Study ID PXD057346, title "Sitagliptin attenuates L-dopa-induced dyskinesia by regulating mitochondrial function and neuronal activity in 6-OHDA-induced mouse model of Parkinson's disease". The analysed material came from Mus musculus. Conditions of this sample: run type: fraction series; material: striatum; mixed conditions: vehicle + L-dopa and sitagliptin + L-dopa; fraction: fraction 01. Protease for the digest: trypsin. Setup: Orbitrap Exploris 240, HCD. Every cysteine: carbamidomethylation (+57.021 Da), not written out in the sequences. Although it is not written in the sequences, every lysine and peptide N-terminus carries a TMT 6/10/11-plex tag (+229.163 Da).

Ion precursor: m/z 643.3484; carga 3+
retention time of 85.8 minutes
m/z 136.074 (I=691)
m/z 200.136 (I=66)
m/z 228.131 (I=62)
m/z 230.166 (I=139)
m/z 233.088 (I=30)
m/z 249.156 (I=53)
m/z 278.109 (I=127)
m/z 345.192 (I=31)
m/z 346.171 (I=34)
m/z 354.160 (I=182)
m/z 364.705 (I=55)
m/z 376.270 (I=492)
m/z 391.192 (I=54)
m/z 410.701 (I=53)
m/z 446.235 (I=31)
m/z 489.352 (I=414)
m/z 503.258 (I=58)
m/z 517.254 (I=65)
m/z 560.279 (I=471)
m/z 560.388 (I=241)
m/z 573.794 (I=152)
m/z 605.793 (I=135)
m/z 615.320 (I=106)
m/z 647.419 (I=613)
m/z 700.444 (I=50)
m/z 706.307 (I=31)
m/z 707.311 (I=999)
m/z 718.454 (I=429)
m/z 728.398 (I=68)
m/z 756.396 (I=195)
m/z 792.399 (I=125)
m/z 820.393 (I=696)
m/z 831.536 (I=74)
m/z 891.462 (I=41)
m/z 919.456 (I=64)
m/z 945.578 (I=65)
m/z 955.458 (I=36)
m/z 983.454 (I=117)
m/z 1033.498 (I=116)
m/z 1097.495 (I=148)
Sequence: DASGM[Oxidation]LYNLASAIK (almost certain)
Modified residues: oxidation on M5
Molecular formula: C79[13C]8H144N18[15N]2O26S
Calculated monoisotopic mass: 1927.0490 Da
Precursor error: -13.3 ppm
Bond coverage: 12 of 13
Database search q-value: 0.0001
Protein: Serine/threonine-protein kinase DCLK1 (Dclk1, Q9JLM8)
Location: 503-516
Order not shown by the fragments: A2-S3
Assigned peaks:
707.311 → b5
820.393 → b6
136.074 → immonium Y
647.419 → y4
376.270 → y1
560.279 → b4
718.454 → y5
489.352 → y2
560.388 → y3
756.396 → b6-CH4SO
1097.495 → b8
230.166 → whole tag
278.109 → int YN
792.399 → a6
983.454 → b7
1033.498 → b8-CH4SO
831.536 → y6
200.136 → int NL-CO
945.578 → y7
919.456 → b7-CH4SO
228.131 → int NL
503.258 → b3
391.192 → int LYN
700.444 → y5-H2O
955.458 → a7
345.192 → b1